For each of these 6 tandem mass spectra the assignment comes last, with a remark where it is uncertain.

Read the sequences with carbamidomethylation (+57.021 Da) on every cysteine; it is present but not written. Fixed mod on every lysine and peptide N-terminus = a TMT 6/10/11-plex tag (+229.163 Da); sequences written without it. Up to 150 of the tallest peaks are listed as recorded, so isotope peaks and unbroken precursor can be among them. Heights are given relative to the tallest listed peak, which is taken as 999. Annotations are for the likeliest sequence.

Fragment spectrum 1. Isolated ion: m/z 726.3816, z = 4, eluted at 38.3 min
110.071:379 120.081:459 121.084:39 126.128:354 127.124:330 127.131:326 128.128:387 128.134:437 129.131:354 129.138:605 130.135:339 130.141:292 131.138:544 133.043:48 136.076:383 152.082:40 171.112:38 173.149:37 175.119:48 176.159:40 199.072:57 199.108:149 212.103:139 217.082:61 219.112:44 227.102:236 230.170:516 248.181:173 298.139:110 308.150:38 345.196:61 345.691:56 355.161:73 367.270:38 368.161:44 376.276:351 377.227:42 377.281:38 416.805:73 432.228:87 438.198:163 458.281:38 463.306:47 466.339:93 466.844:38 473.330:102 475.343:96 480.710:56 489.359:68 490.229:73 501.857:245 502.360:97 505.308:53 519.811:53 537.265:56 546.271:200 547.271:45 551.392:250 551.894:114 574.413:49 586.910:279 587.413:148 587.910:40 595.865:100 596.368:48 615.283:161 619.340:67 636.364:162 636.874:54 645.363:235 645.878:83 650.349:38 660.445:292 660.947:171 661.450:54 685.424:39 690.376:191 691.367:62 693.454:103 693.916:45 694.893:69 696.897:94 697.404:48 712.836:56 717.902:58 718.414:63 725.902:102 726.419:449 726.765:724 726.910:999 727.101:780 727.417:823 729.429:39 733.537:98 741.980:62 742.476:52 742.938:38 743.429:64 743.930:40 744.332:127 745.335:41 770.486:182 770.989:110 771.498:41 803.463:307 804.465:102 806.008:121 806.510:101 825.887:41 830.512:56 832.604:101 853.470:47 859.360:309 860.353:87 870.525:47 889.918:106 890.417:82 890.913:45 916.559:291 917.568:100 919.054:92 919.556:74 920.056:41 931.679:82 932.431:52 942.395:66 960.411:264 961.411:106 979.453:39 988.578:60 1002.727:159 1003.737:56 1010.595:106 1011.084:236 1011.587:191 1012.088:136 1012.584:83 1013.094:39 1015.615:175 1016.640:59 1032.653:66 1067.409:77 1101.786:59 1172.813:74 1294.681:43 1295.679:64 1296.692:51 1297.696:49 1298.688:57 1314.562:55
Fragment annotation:
y1 376.276
y2 733.537
y2^2+ 367.270
y3 832.604
y3^2+ 416.805
y4 931.679
y4^2+ 466.339
y5^2+ 501.857
b2 432.228
b3 546.271
internal PEA 298.139
internal PEAG 355.161
internal GYF 368.161
immonium F 120.081
immonium C(cam) 133.043
immonium Y 136.076
cleaved tag 230.170
reporter ion 126.128
reporter ion 127.124
reporter ion 127.131
reporter ion 128.128
reporter ion 128.134
reporter ion 129.131
reporter ion 129.138
reporter ion 130.135
reporter ion 130.141
reporter ion 131.138
immonium F 13C 121.084
y1 13C 377.281
y4^2+ 13C 466.844
y5^2+ 13C 502.360
b3 13C 547.271
Interpretation: SDNCEDTPEAGYFAIAVVKK picked at isotope +1 (prob. 45%); alternatively SDN[Deamidated]CEDTPEAGYFAIAVVKK (prob. 20%)
Precursor neutral mass: 2901.497 Da (M+1 peak)

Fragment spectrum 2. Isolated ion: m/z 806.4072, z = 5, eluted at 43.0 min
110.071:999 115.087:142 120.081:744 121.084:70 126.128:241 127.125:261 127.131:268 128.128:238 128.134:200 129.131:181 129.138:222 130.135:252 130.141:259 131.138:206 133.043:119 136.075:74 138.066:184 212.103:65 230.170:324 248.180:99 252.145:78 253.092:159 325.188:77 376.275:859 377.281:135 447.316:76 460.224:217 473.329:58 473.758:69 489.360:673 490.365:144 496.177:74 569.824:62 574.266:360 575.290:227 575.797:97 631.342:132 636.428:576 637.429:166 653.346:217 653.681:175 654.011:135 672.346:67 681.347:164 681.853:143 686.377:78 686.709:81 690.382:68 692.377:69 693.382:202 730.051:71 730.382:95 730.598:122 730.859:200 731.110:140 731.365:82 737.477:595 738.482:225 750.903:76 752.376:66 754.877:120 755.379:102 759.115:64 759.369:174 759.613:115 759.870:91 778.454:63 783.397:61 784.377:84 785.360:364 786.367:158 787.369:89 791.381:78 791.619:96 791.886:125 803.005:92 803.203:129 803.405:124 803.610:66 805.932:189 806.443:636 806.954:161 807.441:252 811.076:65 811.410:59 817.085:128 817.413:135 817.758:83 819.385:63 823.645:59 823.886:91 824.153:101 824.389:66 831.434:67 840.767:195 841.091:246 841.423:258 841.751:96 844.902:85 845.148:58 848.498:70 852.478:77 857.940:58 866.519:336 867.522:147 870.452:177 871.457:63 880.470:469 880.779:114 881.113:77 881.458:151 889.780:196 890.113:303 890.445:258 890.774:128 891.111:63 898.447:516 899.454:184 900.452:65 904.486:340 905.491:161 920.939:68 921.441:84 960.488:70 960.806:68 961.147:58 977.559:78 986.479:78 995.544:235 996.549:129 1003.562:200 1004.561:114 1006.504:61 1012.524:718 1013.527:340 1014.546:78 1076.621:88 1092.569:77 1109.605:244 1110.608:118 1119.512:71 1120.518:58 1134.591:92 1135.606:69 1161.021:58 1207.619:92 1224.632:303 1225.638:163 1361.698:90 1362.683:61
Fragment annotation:
y1 376.275
y2 489.360
y3 636.428
y4 737.477
y5 866.519
y7 1109.605
y8 1224.632
y9 1361.698
y9^2+ 681.347
y10^2+ 754.877
y13^2+ 920.939
b2 460.224
b3 574.266
b5 785.360
b6 898.447
b17^3+ 730.051
b18^3+ 783.397
b19^3+ 817.085
b21^3+ 889.780
y6-H2O 977.559
y7-NH3 1092.569
y9-H2O^2+ 672.346
a6 870.452
prec-NH3^5+ 803.005
internal NP 212.103
internal HD 253.092
internal PNL 325.188
internal HDNE 496.177
immonium H 110.071
immonium F 120.081
immonium C(cam) 133.043
cleaved tag 230.170
reporter ion 126.128
reporter ion 127.125
reporter ion 127.131
reporter ion 128.128
reporter ion 128.134
reporter ion 129.131
reporter ion 129.138
reporter ion 130.135
reporter ion 130.141
reporter ion 131.138
immonium F 13C 121.084
y1 13C 377.281
y2 13C 490.365
y3 13C 637.429
y9^2+ 13C 681.853
b17^3+ 13C 730.382
y4 13C 738.482
y10^2+ 13C 755.379
b5 13C 786.367
b5 13C2 787.369
prec-NH3^5+ 13C 803.203
prec-NH3^5+ 13C2 803.405
prec-NH3^5+ 13C3 803.610
b19^3+ 13C 817.413
y5 13C 867.522
a6 13C 871.457
b21^3+ 13C 890.113
b21^3+ 13C2 890.445
b21^3+ 13C3 890.774
b6 13C 899.454
b6 13C2 900.452
y13^2+ 13C 921.441
y7 13C 1110.608
y8 13C 1225.638
Interpretation: DDNPNLPRLVRPE[Dehydrated]VDVM[Oxidation]CTAFHDNEETFLK (prob. 25%); alternatively DDNPNLPRLVRPEVD[Dehydrated]VM[Oxidation]CTAFHDNEETFLK (prob. 25%); alternatively DDNPNLP[Oxidation]RLVRPE[Dehydrated]VDVMCTAFHDNEETFLK (prob. 20%); alternatively DDNPNLPRLVRPEVDVM[Oxidation]CT[Dehydrated]AFHDNEETFLK (prob. 10%)
Precursor neutral mass: 4027.000 Da

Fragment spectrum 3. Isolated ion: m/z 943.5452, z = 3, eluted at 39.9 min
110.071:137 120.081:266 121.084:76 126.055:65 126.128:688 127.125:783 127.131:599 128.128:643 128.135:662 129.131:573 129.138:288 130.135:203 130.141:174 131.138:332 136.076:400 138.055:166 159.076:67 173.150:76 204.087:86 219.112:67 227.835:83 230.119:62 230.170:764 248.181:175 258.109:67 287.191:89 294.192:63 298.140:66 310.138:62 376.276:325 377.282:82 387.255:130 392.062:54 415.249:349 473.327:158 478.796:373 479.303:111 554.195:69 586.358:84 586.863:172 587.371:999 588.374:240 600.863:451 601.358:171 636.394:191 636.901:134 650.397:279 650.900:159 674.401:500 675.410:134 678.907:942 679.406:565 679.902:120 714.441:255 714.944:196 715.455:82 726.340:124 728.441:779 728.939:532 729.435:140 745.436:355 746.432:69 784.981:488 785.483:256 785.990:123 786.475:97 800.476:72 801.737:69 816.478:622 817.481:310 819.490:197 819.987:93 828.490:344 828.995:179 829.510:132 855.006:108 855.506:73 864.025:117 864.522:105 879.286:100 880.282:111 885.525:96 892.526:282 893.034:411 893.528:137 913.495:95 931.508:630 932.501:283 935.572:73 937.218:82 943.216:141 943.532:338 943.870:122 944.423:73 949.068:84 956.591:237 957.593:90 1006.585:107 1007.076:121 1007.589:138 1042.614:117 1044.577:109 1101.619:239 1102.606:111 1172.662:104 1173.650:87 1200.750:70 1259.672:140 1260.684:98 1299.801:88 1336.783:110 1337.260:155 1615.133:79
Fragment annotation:
y1 376.276
y3 587.371
y3^2+ 294.192
y4 674.401
y5 745.436
y6 816.478
y7 931.508
y8 1044.577
y9 1101.619
y10 1172.662
y11 1259.672
b1 287.191
b2 415.249
b5 956.591
b5^2+ 478.796
b7^2+ 600.863
b8 1299.801
b8^2+ 650.397
b9^2+ 678.907
b10^2+ 728.441
b11^2+ 784.981
b12^2+ 828.490
b13^2+ 864.025
b14^2+ 892.526
b15^2+ 949.068
b16^2+ 1006.585
y7-H2O 913.495
b12-H2O^2+ 819.490
b13-H2O^2+ 855.006
a2 387.255
prec-H2O^3+ 937.218
prec^3+ 943.216
internal SA 159.076
internal N[Deamidated]AA 258.109
internal PSKPF 786.475
immonium F 120.081
cleaved tag 230.170
reporter ion 126.128
reporter ion 127.125
reporter ion 127.131
reporter ion 128.128
reporter ion 128.135
reporter ion 129.131
reporter ion 129.138
reporter ion 130.135
reporter ion 130.141
reporter ion 131.138
immonium F 13C 121.084
y1 13C 377.282
b5^2+ 13C 479.303
y3 13C 588.374
b8^2+ 13C 650.900
y4 13C 675.410
b9^2+ 13C 679.406
b9^2+ 13C2 679.902
b10^2+ 13C 728.939
b10^2+ 13C2 729.435
b11^2+ 13C 785.483
b11^2+ 13C2 785.990
y6 13C 817.481
b12-H2O^2+ 13C 819.987
b12^2+ 13C 828.995
b13-H2O^2+ 13C 855.506
b13^2+ 13C 864.522
b14^2+ 13C 893.034
b14^2+ 13C2 893.528
b5 13C 957.593
y11 13C 1260.684
Interpretation: GQPSKPFVGVLSAGIN[Deamidated]AASPNK picked at isotope +1 (prob. 90%)
Mods: deamidation on N16 | Cleavages seen: 17 of 21 | Species: Escherichia coli | Precursor neutral mass: 2827.614 Da (M+1 peak)

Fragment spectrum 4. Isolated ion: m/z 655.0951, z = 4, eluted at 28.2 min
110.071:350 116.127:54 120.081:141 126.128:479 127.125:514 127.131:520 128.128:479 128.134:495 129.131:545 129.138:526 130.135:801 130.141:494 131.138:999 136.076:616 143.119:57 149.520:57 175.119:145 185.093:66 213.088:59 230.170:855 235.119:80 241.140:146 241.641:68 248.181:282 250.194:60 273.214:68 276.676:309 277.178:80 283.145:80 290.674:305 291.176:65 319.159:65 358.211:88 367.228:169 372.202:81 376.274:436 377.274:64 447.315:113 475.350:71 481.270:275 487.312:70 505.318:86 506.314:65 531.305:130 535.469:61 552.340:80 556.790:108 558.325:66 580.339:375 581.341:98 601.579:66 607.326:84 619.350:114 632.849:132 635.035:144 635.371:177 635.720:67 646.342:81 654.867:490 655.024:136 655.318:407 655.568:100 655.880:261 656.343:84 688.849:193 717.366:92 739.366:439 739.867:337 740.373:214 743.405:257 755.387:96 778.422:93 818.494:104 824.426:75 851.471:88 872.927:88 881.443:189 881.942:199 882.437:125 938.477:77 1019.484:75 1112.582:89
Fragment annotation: no ion series assigned
Interpretation: no peptide assigned
Precursor neutral mass: 2616.351 Da

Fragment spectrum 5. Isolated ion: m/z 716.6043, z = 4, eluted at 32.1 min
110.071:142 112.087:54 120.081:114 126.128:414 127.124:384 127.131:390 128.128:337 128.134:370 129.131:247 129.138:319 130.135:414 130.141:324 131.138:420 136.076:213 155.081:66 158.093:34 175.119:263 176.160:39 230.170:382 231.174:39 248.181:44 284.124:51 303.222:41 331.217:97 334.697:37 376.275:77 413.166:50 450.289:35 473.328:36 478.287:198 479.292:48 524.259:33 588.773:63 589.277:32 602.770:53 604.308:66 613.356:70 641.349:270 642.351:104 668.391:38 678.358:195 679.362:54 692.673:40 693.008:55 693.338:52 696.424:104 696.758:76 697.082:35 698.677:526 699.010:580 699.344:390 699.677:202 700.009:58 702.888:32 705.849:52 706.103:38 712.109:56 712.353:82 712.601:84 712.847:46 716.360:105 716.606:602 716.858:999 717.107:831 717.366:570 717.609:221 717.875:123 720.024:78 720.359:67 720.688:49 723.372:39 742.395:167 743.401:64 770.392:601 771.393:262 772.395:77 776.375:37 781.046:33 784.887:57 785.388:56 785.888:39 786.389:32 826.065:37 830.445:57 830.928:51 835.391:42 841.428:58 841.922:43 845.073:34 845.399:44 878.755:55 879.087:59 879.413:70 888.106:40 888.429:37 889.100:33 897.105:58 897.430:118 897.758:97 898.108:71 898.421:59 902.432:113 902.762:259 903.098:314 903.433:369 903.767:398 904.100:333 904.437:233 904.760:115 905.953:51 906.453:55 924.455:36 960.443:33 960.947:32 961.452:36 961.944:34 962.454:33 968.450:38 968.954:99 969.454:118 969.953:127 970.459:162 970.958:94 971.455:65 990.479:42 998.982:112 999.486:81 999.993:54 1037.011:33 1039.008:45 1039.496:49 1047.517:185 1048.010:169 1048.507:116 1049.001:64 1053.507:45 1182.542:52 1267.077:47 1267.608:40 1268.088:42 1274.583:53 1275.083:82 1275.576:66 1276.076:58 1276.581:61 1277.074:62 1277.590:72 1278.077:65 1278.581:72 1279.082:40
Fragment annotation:
y1 175.119
y6 678.358
y10^2+ 723.372
y12^2+ 830.445
y13^2+ 905.953
y13^3+ 604.308
y15^2+ 998.982
y16^2+ 1047.517
y16^3+ 698.677
y19^3+ 845.073
b1 331.217
b2 478.287
b3 641.349
b4 770.392
b6 924.455
b7 1053.507
y1-NH3 158.093
y13-NH3^2+ 897.430
y15-NH3^2+ 990.479
y16-NH3^2+ 1039.008
a1 303.222
a2 450.289
a3 613.356
a4 742.395
prec-H2O^4+ 712.109
prec-NH3^4+ 712.353
prec^4+ 716.606
internal PG 155.081
internal EPG 284.124
internal EPGE 413.166
immonium R-NH3 112.087
immonium F 120.081
immonium Y 136.076
cleaved tag 230.170
reporter ion 126.128
reporter ion 127.124
reporter ion 127.131
reporter ion 128.128
reporter ion 128.134
reporter ion 129.131
reporter ion 129.138
reporter ion 130.135
reporter ion 130.141
reporter ion 131.138
cleaved tag 13C 231.174
b2 13C 479.292
b3 13C 642.351
y6 13C 679.362
y16^3+ 13C 699.010
y16^3+ 13C2 699.344
y16^3+ 13C3 699.677
prec-NH3^4+ 13C 712.601
prec-NH3^4+ 13C2 712.847
prec^4+ 13C 716.858
prec^4+ 13C2 717.107
a4 13C 743.401
b4 13C 771.393
b4 13C2 772.395
y13^2+ 13C 906.453
y15^2+ 13C 999.486
y15^2+ 13C2 999.993
y16^2+ 13C 1048.010
y16^2+ 13C2 1048.507
y16^2+ 13C3 1049.001
Interpretation: TFYEPGEEITYSCKPGYVSR with a sodium ion in place of a proton (+21.982 Da); the site is not settled (prob. 90%)
Species: Homo sapiens | Precursor neutral mass: 2862.388 Da

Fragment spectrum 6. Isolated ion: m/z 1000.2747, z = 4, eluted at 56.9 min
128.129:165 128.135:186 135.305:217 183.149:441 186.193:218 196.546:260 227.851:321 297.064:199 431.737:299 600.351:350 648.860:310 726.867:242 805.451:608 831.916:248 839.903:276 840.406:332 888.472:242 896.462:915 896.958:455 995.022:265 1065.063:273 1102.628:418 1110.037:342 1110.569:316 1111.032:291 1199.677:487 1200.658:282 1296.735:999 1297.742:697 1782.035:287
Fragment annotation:
y7 805.451
y10 1102.628
y11 1199.677
y11^2+ 600.351
y12 1296.735
y12^2+ 648.860
b8^2+ 726.867
b10^2+ 839.903
b11^2+ 896.462
b15^2+ 1110.037
reporter ion 128.129
reporter ion 128.135
b10^2+ 13C 840.406
b11^2+ 13C 896.958
y12 13C 1297.742
Interpretation: CTEEGKW[Oxidation]SPELPVCAPIICPPPSIPTFATLR (prob. 30%)
Precursor neutral mass: 3997.070 Da

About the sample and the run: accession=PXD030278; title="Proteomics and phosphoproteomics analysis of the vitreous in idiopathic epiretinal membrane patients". The material is from Homo sapiens. Sample conditions: material: vitreous humor. The proteins had been digested by trypsin. Acquisition: HCD on Orbitrap Exploris 480.